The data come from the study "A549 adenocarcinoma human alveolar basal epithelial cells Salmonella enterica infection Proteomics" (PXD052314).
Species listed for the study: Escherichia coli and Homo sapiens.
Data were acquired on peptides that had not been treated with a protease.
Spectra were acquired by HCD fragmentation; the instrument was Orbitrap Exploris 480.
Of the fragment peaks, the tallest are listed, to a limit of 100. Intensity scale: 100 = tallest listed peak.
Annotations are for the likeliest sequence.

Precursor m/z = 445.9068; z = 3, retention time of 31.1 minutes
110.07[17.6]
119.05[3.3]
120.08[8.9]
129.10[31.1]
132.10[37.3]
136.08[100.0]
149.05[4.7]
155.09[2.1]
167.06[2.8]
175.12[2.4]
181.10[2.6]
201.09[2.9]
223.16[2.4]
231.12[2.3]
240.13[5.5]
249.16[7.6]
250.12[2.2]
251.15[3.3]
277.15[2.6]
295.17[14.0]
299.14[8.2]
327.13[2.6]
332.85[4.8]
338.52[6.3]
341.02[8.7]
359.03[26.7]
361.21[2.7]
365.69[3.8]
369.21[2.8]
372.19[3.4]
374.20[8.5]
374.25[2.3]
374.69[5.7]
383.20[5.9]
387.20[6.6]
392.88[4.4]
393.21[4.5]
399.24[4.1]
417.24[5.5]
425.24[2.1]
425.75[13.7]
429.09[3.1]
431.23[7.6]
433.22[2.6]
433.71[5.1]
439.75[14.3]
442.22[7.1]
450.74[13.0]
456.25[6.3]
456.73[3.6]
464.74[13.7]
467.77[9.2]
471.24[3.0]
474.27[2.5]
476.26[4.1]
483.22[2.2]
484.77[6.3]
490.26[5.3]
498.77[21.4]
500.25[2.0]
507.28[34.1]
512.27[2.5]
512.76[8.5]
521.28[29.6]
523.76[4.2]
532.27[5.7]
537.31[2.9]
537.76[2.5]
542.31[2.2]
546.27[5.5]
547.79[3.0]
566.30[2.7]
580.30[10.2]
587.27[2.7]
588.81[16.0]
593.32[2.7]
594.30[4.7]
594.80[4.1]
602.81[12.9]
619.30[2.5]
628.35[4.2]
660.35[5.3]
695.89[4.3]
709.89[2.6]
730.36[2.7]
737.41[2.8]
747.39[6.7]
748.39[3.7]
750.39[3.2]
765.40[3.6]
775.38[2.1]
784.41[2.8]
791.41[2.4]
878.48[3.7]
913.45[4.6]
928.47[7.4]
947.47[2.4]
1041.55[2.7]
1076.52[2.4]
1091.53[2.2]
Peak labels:
Imm-H: 110.07
y1: 132.10
Imm-Y: 136.08
internal HI-CO: 223.16
b2-H2O: 240.13
internal HI: 251.15
y2-H2O: 277.15
y2: 295.17
internal YY-CO: 299.14
internal YY: 327.13
b6-H2O++: 374.20
b6-NH3++: 374.69
b6++: 383.20
b7-NH3++: 431.23
b7++: 439.75
b4-NH3: 483.22
b4: 500.25
b8-H2O++: 512.27
b8-NH3++: 512.76
b8++: 521.28
internal KHIY: 542.31
b9-NH3++: 594.30
b9++: 602.81
b5: 628.35
b6-H2O: 747.39
b6: 765.40
b7: 878.48
b8: 1041.55
Potential peptides:
#1 KENQKHIYYI, 0.99
Formula: C62H94N16O17; Mass error: +0.2 ppm; Intensity explained: 43%; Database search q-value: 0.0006; Organism: Homo sapiens